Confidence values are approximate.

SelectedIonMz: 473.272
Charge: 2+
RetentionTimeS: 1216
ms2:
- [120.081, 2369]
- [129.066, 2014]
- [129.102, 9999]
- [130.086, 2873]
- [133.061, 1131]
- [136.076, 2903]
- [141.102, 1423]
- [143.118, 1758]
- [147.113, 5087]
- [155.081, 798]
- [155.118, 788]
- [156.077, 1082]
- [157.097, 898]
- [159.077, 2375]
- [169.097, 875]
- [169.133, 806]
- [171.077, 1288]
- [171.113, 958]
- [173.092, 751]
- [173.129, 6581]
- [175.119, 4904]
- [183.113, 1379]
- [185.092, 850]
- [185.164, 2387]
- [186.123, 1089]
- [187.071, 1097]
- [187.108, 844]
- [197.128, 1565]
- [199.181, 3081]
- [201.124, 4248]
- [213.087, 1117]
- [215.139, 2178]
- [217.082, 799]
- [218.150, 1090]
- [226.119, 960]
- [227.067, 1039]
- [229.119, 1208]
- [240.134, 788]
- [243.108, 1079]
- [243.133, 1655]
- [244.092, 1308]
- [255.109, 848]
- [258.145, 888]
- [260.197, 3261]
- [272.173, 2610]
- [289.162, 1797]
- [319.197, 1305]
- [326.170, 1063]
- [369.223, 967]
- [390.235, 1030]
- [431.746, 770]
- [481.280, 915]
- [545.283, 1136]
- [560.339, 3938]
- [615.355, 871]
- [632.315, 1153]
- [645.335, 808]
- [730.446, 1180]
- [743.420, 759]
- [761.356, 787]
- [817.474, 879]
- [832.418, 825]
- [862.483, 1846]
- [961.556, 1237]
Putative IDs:
#1 GASGLGLATAK, probability 99%
Chemical formula: C40H72N12O14; Monoisotopic mass: 944.5291 Da; Share of listed intensity explained: 32%; Cleavages seen: 7 of 10; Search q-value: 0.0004; Protein match: 3-hydroxyacyl-CoA dehydrogenase type-2 (Hsd17b10, A2AFQ2); Location: 18-28; Organism: Mus musculus; Observed mass: 944.529 Da; Specificity: one end was not made by the enzyme; Residues the ladder does not order: G1-A2, G4-L5, G6-L7
Peak labels: 129.066 is b2, 129.102 is y1-H2O, 130.086 is y1-NH3, 147.113 is y1, 201.124 is y2-NH3, 218.150 is y2, 240.134 is internal-SGL-H2O, 255.109 is b4-H2O, 258.145 is internal-SGL, 319.197 is y3, 390.235 is y4, 560.339 is y6, 730.446 is y8, 817.474 is y9

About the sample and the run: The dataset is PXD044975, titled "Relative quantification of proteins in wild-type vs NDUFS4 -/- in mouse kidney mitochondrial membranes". The sample was sourced from Mus musculus. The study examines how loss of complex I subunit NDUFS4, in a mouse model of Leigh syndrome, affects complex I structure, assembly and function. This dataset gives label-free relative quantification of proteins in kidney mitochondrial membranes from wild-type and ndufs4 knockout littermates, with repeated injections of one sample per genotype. Experimental condition: material: kidney mitochondrial membranes; genotype: wild type; health: healthy; time: age 4-5 weeks. The digest was prepared with trypsin. Which instrument and fragmentation? Q Exactive HF and HCD.